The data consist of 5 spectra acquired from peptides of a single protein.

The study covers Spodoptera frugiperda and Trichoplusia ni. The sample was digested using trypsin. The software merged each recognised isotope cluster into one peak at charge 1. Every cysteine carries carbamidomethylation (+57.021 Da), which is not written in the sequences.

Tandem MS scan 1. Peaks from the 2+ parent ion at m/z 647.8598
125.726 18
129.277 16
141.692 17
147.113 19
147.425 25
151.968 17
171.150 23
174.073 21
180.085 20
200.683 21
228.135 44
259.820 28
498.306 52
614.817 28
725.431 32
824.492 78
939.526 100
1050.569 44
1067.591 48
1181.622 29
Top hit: INQDVQVTHLK
Confidence: 99%
Peak annotations: 939.526 = y8+, 824.492 = y7+, 498.306 = y4+, 1067.591 = y9+, 228.135 = b2+, 1050.569 = y9-NH3+, 725.431 = y6+, 1181.622 = y10+, 147.113 = y1+

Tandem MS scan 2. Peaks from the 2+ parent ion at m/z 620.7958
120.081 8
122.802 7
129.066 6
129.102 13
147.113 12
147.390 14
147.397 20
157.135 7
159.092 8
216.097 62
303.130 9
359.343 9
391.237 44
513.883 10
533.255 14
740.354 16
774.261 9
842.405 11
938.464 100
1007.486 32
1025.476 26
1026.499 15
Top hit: TNSPTDSFPFK
Confidence: 99%
Peak annotations: 938.464 = y8+, 216.097 = b2+, 391.237 = y3+, 1007.486 = y9-H2O+, 1025.476 = y9+, 740.354 = y6+, 129.102 = y1-H2O+, 147.113 = y1+, 303.130 = b3+, 120.081 = F immonium

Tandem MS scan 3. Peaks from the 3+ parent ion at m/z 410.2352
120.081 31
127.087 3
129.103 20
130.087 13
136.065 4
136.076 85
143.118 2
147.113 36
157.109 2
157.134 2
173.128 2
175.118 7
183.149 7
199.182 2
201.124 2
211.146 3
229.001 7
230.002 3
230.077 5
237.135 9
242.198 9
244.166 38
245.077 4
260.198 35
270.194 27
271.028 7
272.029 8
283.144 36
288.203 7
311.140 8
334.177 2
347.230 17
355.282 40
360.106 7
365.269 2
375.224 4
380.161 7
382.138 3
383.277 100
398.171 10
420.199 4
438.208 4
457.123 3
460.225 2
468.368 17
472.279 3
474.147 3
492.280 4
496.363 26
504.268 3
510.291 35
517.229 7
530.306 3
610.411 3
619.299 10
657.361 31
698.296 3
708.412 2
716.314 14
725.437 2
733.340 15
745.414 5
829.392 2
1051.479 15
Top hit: RLLLNDEDLK
Confidence: 99%
Peak annotations: 383.277 = b3+, 355.282 = a3+, 147.113 = y1+, 260.198 = y2+, 270.194 = b2+, 496.363 = b4+, 129.103 = y1-H2O+, 468.368 = a4+, 733.340 = y6+, 716.314 = y6-NH3+, 130.087 = y1-NH3+, 619.299 = y5+, 242.198 = a2+, 360.106 = int. DED, 230.077 = int. ND, 245.077 = int. DE, 375.224 = y3+, 127.087 = b2-NH3++, 504.268 = y4+, 474.147 = int. NDED, 610.411 = b5+, 829.392 = y7-NH3+, 365.269 = b3-H2O+, 725.437 = b6+, 708.412 = b6-NH3+

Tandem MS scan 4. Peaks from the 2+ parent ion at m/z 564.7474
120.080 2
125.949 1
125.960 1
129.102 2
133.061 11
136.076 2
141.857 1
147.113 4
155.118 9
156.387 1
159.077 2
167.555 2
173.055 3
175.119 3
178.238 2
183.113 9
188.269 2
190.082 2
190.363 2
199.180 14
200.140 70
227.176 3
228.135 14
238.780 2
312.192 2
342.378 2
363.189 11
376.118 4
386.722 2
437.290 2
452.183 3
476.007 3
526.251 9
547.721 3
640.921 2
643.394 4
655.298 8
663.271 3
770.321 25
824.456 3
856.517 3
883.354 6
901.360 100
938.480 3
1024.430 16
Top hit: NIMDEYSEK
Confidence: 99%
Peak annotations: 901.360 = y7+, 200.140 = a2+, 770.321 = y6+, 228.135 = b2+, 363.189 = y3+, 526.251 = y4+, 655.298 = y5+, 883.354 = y7-H2O+, 147.113 = y1+, 376.118 = int. MDE, 136.076 = Y immonium, 129.102 = y1-H2O+

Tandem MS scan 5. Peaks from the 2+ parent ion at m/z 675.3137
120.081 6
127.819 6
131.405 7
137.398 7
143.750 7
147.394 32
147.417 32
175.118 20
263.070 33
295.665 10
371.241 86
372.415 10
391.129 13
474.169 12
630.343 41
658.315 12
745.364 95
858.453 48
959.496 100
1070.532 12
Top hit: M(ox)DQTLDCVPVR
Confidence: 99%
Peak annotations: 959.496 = y8+, 745.364 = y6+, 371.241 = y3+, 858.453 = y7+, 630.343 = y5+, 263.070 = b2+, 175.118 = y1+, 391.129 = b3+, 1070.532 = y9-NH3+, 474.169 = b4-H2O+

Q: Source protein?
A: Uncharacterized protein LOC113505626 isoform X1 (LOC113505626, A0A7E5WTR7, Trichoplusia ni).

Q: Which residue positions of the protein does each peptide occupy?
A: RLLLNDEDLK (27-36), MDQTLDCVPVR (237-247), NIMDEYSEK (251-259), INQDVQVTHLK (403-413), TNSPTDSFPFK (844-854).

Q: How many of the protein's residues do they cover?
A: 52 of the 1214 residues, or 4%.